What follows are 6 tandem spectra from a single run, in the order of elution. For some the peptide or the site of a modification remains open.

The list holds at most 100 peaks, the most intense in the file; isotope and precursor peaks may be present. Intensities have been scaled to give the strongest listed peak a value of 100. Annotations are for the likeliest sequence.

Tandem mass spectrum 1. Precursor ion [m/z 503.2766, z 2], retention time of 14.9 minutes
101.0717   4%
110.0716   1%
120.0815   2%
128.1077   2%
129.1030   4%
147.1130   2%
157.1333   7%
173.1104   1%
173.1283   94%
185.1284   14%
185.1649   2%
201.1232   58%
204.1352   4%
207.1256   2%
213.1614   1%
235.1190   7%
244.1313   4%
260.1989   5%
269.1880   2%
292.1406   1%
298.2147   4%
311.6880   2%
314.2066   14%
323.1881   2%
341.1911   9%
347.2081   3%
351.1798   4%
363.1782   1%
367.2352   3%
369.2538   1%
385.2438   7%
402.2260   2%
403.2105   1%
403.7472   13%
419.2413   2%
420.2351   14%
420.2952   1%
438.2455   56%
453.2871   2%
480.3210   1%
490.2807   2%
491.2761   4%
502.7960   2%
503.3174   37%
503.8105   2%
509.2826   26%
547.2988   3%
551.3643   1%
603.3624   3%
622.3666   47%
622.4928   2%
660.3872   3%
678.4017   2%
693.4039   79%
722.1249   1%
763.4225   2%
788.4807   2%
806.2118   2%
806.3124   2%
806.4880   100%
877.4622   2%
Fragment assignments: no assignments
Match: unknown
Several fragments fit a peptide of similar m/z: TVIALAPHGK (2+, m/z 503.81): 147.1130 is y1, 201.1232 is b2, 204.1352 is y2, 314.2066 is b3, 341.1911 is y3, 385.2438 is b4, 438.2455 is y4, 509.2826 is y5, 622.3666 is y6, 693.4039 is y7, 806.4880 is y8

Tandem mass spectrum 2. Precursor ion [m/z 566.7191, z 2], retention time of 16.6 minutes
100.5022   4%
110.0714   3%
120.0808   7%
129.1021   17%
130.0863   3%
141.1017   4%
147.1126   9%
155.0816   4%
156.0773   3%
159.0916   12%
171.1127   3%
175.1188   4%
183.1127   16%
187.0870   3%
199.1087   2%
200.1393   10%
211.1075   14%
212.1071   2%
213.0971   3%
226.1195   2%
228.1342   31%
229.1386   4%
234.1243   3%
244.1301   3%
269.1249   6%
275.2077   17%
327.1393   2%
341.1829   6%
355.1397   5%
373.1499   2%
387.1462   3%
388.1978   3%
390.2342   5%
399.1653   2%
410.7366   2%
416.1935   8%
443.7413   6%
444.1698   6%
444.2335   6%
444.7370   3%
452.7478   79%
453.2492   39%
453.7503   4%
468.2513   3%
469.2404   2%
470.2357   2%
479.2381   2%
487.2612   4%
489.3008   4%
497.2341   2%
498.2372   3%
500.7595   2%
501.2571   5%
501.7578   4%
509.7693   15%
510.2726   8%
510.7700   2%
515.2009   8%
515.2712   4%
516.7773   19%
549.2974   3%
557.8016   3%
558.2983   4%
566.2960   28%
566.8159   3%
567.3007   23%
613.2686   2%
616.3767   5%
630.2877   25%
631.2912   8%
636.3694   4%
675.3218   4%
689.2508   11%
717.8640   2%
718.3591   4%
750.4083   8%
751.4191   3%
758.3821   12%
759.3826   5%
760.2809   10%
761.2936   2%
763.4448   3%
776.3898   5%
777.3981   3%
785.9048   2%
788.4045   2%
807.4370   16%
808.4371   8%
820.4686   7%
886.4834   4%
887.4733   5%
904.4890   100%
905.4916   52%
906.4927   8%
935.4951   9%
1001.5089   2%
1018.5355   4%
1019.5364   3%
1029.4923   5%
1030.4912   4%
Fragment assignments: no assignments
Match: unidentified
Several fragments fit a peptide of similar m/z: INPGNFVDKK (2+, m/z 566.31): 147.1126 is y1, 228.1342 is b2, 275.2077 is y2, 390.2342 is y3, 489.3008 is y4, 636.3694 is y5, 807.4370 is y7, 904.4890 is y8, 1018.5355 is y9

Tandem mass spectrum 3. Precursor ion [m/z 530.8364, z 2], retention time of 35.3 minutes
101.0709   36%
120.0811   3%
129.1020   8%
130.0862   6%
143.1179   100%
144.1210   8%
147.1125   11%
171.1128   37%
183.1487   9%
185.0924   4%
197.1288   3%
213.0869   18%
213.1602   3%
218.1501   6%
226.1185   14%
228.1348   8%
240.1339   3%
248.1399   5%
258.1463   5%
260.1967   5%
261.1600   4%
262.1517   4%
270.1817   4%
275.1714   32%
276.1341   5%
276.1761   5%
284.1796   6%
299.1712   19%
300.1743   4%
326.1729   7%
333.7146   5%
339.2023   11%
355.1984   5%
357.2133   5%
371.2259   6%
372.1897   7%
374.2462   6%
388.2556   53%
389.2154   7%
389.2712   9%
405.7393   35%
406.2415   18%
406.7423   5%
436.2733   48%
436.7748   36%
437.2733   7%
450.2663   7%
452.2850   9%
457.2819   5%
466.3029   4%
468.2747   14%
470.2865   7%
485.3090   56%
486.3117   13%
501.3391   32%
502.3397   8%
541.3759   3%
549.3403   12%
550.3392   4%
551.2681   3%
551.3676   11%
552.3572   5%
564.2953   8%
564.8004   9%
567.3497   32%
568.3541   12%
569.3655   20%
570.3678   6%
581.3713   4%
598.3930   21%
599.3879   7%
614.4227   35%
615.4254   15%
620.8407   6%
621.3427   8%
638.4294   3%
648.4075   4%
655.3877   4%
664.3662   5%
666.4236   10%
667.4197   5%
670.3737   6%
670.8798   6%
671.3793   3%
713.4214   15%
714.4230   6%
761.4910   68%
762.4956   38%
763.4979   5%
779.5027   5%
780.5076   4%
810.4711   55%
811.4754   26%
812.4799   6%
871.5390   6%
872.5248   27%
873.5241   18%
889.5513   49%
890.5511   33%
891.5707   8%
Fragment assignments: 147.1125 is y1, 218.1501 is y2, 275.1714 is y3, 388.2556 is y4, 501.3391 is y5, 614.4227 is y6, 761.4910 is y7, 889.5513 is y8, 171.1128 is b2, 299.1712 is b3, 129.1020 is y1-18, 130.0862 is y1-17, 258.1463 is y3-17, 371.2259 is y4-17, 872.5248 is y8-17, 655.3877 is b6-17, 143.1179 is a2, 228.1348 is int(VQ), 248.1399 is int(QF-28), 261.1600 is int(FL), 276.1341 is int(QF), 374.2462 is int(FLI), 389.2154 is int(QFL), 101.0709 is immonium Q, 120.0811 is immonium F, 144.1210 is a2+i, 276.1761 is y3+i, 300.1743 is b3+i, 502.3397 is y5+i, 615.4254 is y6+i, 762.4956 is y7+i, 763.4979 is y7+2i, 873.5241 is y8-17+i, 890.5511 is y8+i
Match: AVQFLILGAK picked at isotope +1 (0.90)
Modified residues: none
Probable co-eluting peptide: EKIVVPIPDIPQLK (3+, m/z 530.33): 260.1967 is y2, 485.3090 is y4, 569.3655 is b5, 598.3930 is y5, 713.4214 is y6, 779.5027 is b7, 810.4711 is y7

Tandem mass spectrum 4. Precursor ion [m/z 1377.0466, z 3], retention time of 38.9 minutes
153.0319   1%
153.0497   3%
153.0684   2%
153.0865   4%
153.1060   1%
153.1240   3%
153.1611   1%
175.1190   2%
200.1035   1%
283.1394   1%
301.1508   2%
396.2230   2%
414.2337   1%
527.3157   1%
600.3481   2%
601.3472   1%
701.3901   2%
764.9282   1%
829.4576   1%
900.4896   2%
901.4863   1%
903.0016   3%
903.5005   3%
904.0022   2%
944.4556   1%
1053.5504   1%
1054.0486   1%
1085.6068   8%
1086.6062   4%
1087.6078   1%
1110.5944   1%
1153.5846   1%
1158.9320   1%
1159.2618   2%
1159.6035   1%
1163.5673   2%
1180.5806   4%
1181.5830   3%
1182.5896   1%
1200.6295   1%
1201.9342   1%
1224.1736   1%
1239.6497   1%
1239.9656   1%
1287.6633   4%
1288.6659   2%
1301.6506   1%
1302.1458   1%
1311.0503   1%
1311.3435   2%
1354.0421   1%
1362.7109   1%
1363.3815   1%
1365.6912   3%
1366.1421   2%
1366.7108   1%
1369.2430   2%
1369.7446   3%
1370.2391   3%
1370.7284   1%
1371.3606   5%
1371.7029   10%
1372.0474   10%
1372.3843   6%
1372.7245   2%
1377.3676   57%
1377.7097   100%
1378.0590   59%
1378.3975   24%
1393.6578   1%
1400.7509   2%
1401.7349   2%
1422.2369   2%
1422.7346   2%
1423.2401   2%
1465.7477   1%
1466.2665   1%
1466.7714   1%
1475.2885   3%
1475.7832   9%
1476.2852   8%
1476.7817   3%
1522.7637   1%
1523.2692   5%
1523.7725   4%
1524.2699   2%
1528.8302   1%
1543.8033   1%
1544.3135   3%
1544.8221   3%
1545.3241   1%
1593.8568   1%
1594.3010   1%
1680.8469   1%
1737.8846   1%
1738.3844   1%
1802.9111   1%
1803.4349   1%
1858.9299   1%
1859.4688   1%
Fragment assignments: no assignments
Match: no confident match

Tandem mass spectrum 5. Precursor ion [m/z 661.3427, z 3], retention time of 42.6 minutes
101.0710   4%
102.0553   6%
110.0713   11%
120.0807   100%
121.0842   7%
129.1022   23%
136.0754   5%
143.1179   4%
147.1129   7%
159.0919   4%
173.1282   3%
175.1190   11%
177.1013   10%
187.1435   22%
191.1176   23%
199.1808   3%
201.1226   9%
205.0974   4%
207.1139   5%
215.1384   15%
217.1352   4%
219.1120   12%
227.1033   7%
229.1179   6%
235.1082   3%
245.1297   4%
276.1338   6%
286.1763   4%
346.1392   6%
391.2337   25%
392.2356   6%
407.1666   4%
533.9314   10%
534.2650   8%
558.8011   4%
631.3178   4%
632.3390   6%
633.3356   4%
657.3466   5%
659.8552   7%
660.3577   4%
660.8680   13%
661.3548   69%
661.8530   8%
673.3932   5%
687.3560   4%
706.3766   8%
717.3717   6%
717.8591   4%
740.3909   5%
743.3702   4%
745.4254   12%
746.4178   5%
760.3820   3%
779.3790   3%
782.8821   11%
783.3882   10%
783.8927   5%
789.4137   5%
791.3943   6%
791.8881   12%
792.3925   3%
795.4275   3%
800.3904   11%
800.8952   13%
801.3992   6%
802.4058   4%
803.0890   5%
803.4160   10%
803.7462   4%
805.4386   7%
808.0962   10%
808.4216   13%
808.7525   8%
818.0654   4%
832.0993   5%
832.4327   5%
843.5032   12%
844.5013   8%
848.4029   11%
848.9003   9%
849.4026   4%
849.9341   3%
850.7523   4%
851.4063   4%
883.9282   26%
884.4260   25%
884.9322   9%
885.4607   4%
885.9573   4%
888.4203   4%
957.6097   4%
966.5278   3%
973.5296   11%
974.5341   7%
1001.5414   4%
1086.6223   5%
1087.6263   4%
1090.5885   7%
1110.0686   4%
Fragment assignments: no assignments
Match: unknown

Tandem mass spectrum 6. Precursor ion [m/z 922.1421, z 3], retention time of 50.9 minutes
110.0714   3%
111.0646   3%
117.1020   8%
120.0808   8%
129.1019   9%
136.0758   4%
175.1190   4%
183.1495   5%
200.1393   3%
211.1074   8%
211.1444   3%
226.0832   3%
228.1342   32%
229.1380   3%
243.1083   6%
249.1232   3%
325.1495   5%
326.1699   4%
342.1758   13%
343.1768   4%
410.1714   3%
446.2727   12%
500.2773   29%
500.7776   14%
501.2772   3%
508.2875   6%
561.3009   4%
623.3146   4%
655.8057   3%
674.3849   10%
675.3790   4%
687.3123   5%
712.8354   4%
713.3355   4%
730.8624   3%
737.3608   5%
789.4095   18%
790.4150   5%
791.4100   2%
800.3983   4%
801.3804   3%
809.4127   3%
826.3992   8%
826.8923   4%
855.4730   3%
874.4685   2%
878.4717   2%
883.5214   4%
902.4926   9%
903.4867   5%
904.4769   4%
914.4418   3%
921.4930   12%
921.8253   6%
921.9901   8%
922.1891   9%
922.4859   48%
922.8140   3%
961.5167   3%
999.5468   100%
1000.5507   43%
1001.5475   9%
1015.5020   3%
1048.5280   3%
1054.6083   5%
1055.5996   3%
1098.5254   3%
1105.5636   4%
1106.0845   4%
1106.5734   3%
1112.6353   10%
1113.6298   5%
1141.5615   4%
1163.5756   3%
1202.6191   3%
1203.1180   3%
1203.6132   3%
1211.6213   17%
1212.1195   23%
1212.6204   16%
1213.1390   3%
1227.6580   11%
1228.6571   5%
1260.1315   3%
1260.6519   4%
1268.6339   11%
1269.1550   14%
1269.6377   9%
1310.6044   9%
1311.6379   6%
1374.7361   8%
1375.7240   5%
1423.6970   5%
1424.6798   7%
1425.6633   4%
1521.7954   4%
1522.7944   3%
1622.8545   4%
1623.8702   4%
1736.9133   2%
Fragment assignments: no assignments
Match: unknown
Several fragments fit a peptide of similar m/z: VQNPDGTMGKITFFDIPLDLDSIAR (3+, m/z 921.81): 175.1190 is y1, 228.1342 is b2, 342.1758 is b3, 446.2727 is y4, 561.3009 is y5, 674.3849 is y6, 789.4095 is y7, 902.4926 is y8, 999.5468 is y9, 1112.6353 is y10, 1141.5615 is b11, 1227.6580 is y11, 1521.7954 is y13

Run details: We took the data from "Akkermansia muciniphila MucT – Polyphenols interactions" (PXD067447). The analysed material came from Akkermansia muciniphila ATCC BAA-835. The study examines how the gut bacterium Akkermansia muciniphila MucT adapts at the proteome level to dietary proanthocyanidins, with attention to iron acquisition and xenosiderophore uptake. Cultures were grown in basal medium with cranberry PACs, grape skin PACs, urolithin A or a vehicle control, in triplicate, and harvested after 12 and 21 hours. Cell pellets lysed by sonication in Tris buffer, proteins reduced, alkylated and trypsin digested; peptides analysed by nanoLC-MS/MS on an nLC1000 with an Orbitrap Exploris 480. Conditions of this sample: strain: MucT (ATCC BAA-835); material: cells; medium: basal medium; treatment: vehicle control; time: 12 h. Digestion enzyme: trypsin. Peptides were fragmented with HCD and the spectra were recorded on Orbitrap Exploris 480.